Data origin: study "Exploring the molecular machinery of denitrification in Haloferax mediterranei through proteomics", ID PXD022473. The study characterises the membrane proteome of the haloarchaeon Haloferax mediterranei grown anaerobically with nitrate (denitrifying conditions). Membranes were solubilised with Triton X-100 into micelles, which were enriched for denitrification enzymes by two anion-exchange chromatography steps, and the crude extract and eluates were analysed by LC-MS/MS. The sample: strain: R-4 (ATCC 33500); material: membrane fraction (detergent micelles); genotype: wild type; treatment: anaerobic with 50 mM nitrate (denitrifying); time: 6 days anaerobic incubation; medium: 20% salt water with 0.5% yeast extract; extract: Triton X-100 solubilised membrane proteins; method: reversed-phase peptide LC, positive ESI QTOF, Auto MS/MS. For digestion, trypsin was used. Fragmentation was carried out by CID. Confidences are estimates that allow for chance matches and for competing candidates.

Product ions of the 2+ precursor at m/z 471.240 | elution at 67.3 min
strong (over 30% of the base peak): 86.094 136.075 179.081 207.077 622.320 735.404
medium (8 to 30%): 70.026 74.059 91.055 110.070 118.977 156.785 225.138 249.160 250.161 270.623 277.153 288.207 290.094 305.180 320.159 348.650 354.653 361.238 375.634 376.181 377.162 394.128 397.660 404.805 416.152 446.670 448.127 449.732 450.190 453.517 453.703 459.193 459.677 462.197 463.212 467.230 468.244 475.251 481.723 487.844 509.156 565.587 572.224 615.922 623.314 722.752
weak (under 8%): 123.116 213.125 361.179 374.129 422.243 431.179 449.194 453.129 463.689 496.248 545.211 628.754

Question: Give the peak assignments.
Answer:
- 376.18: y3 +NDK
- 475.25: y4 +V
- 622.32: y5 +F
- 735.40: y6 +L
- 207.08: b1 +(+43.01)-Y
- 320.16: b2 +L
- 467.23: b3 +F
- 179.08: a1
- 86.09: imm L/I
- 136.08: imm Y

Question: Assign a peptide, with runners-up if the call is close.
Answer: (+43.01)-YLFVNDK
Conf.: probable
Could also be: nothing close

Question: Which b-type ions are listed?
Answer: b1, b2 and b3.